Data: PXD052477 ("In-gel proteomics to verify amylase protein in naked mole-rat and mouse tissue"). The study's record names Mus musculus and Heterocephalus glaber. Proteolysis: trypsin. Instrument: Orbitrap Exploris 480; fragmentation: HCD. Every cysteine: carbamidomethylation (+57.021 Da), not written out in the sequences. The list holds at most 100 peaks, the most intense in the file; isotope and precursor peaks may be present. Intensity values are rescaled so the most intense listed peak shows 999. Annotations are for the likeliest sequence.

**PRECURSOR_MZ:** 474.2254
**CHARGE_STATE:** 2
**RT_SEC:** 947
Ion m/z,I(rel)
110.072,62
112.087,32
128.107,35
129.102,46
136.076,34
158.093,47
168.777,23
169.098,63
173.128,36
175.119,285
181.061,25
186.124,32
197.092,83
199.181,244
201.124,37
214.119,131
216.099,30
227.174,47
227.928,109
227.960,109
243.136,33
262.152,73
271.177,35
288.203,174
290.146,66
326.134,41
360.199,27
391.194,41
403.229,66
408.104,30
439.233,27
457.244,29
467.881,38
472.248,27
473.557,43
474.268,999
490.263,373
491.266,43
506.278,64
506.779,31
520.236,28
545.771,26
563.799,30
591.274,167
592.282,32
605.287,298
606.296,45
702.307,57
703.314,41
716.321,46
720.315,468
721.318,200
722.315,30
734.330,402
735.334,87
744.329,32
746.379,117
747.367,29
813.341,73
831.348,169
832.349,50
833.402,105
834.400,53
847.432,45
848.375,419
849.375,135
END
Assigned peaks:
112.087 imm(R-17)
158.093 y1-17
173.128 int(SL-28)
175.119 y1
186.124 a2
197.092 b2-17
201.124 int(SL)
214.119 b2
290.146 y2
326.134 b3-17
403.229 y3
472.248 y4-18
490.263 y4
491.266 y4 13C
605.287 y5
606.296 y5 13C
716.321 y6-18
734.330 y6
735.334 y6 13C
831.348 y7-17
832.349 y7-17 13C
848.375 y7
849.375 y7 13C
Interpretation: VNEDSLDR
Probability: 0.99
PTMs: none
Chemical formula: C37H62N12O17
Explained intensity: 42%
Backbone bonds with an ion: 7 of 7
Order taken from the database: none